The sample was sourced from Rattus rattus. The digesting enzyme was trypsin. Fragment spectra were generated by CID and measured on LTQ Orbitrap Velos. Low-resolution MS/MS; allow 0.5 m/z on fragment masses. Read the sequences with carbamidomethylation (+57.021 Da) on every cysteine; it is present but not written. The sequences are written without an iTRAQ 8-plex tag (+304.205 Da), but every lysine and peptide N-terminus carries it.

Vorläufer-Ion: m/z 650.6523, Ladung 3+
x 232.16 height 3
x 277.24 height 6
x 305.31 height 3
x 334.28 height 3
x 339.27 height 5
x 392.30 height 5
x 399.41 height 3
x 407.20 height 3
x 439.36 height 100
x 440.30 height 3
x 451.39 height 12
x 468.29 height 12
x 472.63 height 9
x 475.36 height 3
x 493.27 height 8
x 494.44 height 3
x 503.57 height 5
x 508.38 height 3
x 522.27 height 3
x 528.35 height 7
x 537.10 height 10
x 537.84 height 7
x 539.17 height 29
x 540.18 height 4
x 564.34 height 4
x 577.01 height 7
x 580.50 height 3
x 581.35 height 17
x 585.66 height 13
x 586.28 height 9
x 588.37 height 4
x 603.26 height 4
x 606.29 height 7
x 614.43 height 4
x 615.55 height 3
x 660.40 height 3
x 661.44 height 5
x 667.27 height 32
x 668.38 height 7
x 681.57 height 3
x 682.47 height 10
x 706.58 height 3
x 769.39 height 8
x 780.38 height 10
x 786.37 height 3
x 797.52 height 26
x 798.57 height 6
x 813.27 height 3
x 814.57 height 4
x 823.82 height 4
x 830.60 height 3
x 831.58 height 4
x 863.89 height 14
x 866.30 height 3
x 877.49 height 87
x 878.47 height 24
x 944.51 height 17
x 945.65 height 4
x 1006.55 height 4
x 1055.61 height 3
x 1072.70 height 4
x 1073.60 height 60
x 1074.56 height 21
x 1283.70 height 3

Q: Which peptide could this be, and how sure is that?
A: YLTDFEPIQCM(+15.99)GR (prob. 99%)

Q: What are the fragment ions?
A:
439.36,y_7++
877.49,y_7
1073.60,b_6
667.27,y_5
539.17,y_4
797.52,b_4
878.47,y_7 iso1
1074.56,b_6 iso1
944.51,b_5
581.35,b_2
585.66,b_7++
468.29,b_1
682.47,b_3
780.38,y_6
537.10,b_6++
769.39,a_4
668.38,y_5 iso1
528.35,b_6-H2O++
798.57,b_4 iso1
945.65,b_5 iso1
540.18,y_4 iso1
1006.55,y_8
1283.70,b_8
786.37,b_10++
334.28,y_5++
706.58,b_9++
232.16,y_2
522.27,y_4-NH3

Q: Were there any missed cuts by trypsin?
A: No.